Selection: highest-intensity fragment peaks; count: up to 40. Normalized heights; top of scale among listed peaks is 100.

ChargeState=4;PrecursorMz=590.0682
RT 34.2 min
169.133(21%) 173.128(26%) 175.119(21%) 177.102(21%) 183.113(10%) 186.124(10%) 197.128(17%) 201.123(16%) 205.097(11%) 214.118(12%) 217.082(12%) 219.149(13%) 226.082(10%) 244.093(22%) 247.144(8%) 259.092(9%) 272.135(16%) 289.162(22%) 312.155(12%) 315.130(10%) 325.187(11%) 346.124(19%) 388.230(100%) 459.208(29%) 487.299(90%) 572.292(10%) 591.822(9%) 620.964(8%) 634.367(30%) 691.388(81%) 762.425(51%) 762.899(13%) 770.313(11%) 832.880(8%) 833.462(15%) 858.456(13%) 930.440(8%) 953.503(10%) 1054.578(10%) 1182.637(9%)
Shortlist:
#1 ISEEIGKTPVQVNEAAGFVVNR - 99%
Modified residues: none | Monoisotopic mass: 2356.2387 Da | Explained intensity: 95% | Bond coverage: 14 of 21 | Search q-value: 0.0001 | Residues whose order the peaks leave open: I1-S2, G6-T8, P9-V10, V12-E14
Peak identities:
175.119: y1
289.162: y2
388.230: y3
487.299: y4
634.367: y5
691.388: y6
762.425: y7
833.462: y8
201.123: b2
459.208: b4
572.292: b5
858.456: b8
1054.578: b10
1182.637: b11
591.822: b11^2
762.899: b14^2
272.135: y2-17
183.113: b2-18
312.155: b3-18
173.128: a2
169.133: internal-PV-28
177.102: internal-GF-28
186.124: internal-GK
197.128: internal-PV
205.097: internal-GF
214.118: internal-VN
217.082: internal-SE
219.149: internal-FV-28
226.082: internal-NE-18
244.093: internal-NE
247.144: internal-FV
259.092: internal-EE
315.130: internal-NEA
325.187: internal-PVQ
346.124: internal-SEE

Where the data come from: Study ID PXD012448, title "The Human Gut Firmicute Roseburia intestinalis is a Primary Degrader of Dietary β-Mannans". Sample source (organism): Roseburia intestinalis L1-82. Conditions of this sample: strain: L1-82; genome: PRJNA30005; medium: YCFA with 0.5% glucose; time: mid-exponential phase. Enzyme used for proteolysis: trypsin. The spectra come from Q Exactive, and fragmentation was by HCD.